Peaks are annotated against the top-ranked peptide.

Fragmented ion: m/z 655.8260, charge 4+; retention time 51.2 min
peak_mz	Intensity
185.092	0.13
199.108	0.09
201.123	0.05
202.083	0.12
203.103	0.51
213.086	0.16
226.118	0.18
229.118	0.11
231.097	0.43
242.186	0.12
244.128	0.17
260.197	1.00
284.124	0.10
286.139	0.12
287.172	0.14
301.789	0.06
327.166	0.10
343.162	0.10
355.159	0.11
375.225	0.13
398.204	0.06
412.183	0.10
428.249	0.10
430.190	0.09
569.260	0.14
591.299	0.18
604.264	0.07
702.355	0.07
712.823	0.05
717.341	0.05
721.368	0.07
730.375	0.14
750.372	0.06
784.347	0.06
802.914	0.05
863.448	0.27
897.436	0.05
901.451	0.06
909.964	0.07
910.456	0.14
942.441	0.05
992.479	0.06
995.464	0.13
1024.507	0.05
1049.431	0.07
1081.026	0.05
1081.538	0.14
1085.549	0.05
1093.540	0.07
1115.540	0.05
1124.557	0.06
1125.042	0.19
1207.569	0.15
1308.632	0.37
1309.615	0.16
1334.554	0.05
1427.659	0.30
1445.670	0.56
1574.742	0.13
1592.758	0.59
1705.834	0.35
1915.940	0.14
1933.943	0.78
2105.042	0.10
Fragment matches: {"260.197": "y2", "1933.943": "y17", "1592.758": "y14", "1445.670": "y13", "203.103": "internal TE-CO", "231.097": "internal TE", "1308.632": "y12", "1705.834": "y15", "1427.659": "y13-H2O", "863.448": "y8", "226.118": "b3-H2O", "591.299": "y5", "244.128": "b3", "213.086": "internal TE-H2O", "1207.569": "y11", "287.172": "internal GKT", "1915.940": "y17-H2O", "1574.742": "y14-H2O", "375.225": "y3", "242.186": "y2-H2O", "202.083": "internal SGG", "286.139": "internal GID", "229.118": "internal ID", "355.159": "b4-H2O", "343.162": "internal GGID", "909.964": "y16²⁺", "1093.540": "y10", "702.355": "y6-NH3", "784.347": "b9-H2O", "992.479": "y9", "901.451": "y16-NH3²⁺", "1124.557": "y21²⁺", "201.123": "internal ID-CO", "942.441": "b19-H2O²⁺", "897.436": "b10-H2O", "1081.026": "y20²⁺", "1115.540": "y21-H2O²⁺"}
Peptide call: AATESGGIDLLFHTNTESGKTDDLK
Estimated confidence: 0.99
Alternatives: none
Modified residues: none; Chemical formula: C111H178N30O43; Monoisotopic mass: 2619.2664 Da; Precursor error: +3.2 ppm; Bond coverage: 16 of 24; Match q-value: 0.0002; From protein: General stress protein FMN-binding split barrel domain-containing protein (SMACR_00802, A0A8S8ZZU6); Position in protein: 120-144; Protein's organism: Sordaria macrospora; Termini: one end was not made by the enzyme; Order taken from the database: A1-T3, G6-I8, S18-K20, T21-D22, L24-K25

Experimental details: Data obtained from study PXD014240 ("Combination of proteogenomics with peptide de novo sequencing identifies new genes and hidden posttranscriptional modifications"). This sample is of Sordaria macrospora origin. Sample details: strain: R19027 (wild type); genotype: wild type; genome: PRJNA391581; material: mycelium; time: 7 days; medium: BMM liquid medium; method: trypsin digestion, pH 8. The peptides result from digestion with trypsin.